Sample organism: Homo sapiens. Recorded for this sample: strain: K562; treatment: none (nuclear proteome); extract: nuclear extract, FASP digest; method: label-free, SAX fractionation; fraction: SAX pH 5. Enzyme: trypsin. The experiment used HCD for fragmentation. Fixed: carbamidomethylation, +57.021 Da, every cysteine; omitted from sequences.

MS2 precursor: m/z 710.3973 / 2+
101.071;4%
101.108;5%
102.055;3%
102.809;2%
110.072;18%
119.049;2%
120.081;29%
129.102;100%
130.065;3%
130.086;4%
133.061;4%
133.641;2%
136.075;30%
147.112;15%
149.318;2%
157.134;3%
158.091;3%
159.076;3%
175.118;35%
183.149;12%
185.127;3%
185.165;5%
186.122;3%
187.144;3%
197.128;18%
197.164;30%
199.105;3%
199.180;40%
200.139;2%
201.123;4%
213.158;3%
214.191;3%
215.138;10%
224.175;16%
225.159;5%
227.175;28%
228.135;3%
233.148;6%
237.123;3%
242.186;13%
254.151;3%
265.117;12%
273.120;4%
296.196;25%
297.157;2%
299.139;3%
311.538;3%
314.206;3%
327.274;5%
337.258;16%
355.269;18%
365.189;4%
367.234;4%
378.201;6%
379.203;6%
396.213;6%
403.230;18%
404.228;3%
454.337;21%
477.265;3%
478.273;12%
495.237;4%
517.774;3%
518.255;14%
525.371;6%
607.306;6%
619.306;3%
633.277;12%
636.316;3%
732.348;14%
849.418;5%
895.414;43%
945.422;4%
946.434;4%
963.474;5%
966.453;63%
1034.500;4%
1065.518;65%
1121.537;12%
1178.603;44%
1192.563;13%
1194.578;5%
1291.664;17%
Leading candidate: KLIVAYVDDLDR - near certain, 99%
Elemental formula: C64H106N16O20
Calculated mass: 1418.7769 Da
Matched intensity: 53%
Taxon: Homo sapiens
Measured neutral mass: 1418.780 Da
Fragment annotation: [(1065.52, "y9"), (966.45, "y8"), (1178.60, "y10"), (895.41, "y7"), (199.18, "internal-LI-CO"), (175.12, "y1"), (136.08, "immonium Y"), (227.18, "internal-LI"), (454.34, "b4"), (403.23, "y3"), (355.27, "b3"), (224.18, "b2-H2O"), (337.26, "b3-H2O"), (518.26, "y4"), (732.35, "y6"), (242.19, "b2"), (633.28, "y5"), (525.37, "b5"), (101.11, "a1"), (185.17, "internal-IV-CO"), (225.16, "b2-NH3"), (327.27, "a3"), (273.12, "y2-NH3"), (214.19, "a2"), (213.16, "internal-IV"), (158.09, "y1-NH3")]